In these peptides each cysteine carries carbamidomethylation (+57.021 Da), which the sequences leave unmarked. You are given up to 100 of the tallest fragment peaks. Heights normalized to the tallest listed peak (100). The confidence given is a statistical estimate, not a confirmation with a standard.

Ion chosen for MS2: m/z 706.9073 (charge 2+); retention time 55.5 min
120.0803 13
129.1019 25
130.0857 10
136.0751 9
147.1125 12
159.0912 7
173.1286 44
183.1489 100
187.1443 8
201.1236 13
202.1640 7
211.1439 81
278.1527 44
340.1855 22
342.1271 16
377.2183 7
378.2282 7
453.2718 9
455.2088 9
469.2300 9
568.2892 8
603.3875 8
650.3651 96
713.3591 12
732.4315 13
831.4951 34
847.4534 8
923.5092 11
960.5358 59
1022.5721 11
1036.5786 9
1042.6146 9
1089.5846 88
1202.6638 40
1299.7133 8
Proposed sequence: LPIEEVELLVMK (0.99)
Error: +0.3 ppm | Explained intensity: 79% | Cleavages seen: 11 of 11 | Observed mass: 1411.800 Da | Residues whose order the peaks leave open: none
What each peak is:
183.1489  a2
650.3651  y11 2+
1089.5846  y9
211.1439  b2
960.5358  y8
278.1527  y2
1202.6638  y10
831.4951  y7
129.1019  y1-H2O
340.1855  PIE internal
732.4315  y6
147.1125  y1
923.5092  b8
130.0857  y1-NH3
469.2300  PIEE internal
453.2718  b4
1036.5786  b9
1299.7133  y11
603.3875  y5
377.2183  y3

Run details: Experimental condition: material: salivary glands (mature females); extract: soluble protein, trypsin digest. The protease used was trypsin. Acquisition was done on Q Exactive Plus.